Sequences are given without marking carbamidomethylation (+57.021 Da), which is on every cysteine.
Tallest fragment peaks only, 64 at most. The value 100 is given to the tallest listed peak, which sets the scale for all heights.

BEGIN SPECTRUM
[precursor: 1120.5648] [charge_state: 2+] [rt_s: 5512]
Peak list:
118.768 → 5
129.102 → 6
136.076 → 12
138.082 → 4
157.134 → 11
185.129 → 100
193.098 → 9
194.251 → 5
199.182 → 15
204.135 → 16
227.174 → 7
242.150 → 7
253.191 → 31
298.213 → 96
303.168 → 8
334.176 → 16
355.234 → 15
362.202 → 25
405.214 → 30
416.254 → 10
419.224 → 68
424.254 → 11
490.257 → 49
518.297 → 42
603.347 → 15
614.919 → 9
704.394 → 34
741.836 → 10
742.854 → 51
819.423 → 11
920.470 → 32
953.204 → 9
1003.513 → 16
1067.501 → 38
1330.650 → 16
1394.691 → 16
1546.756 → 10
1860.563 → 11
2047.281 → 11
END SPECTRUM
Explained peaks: 204.135 -> y2 +GK, 362.202 -> y4 +GT, 419.224 -> y5 +G, 490.257 -> y6 +A, 603.347 -> y7 +L, 704.394 -> y8 +T, 819.423 -> y9 +D, 920.470 -> y10 +T, 1067.501 -> y11 +M[Oxidation], 185.129 -> b2 +IA, 298.213 -> b3 +L, 129.102 -> y1-H2O, 1003.513 -> y11-CH4SO, 157.134 -> a2, 199.182 -> internal-LI-CO, 227.174 -> internal-LI, 242.150 -> internal-LAG, 334.176 -> internal-IGY, 355.234 -> internal-ALIG, 136.076 -> Imm-Y
Candidate: IALIGYSQGGNVM[Oxidation]TDTLAGGTGK, 0.99
PTMs: oxidation on M13
Formula: C95H158N26O34S
Monoisotopic mass: 2239.1154 Da
Precursor error: -0.2 ppm
Share of listed intensity explained: 66%
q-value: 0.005
Observed mass: 2239.115 Da
Order not shown by the fragments: I1-A2, I4-V12, G20-T21, G22-K23

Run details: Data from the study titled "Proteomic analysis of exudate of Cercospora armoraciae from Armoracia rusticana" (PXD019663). The sample was prepared from Cercospora armoraciae. Exudate collected after 20 days on PDA; cold acetone precipitation, urea/SDS solubilisation, DTT/iodoacetamide, filter-aided trypsin digestion; nano-LC C18 120 min gradient on Q Exactive, data-dependent HCD MS/MS, label-free. The proteins were cleaved with trypsin. Instrument of acquisition: Orbitrap Fusion Lumos.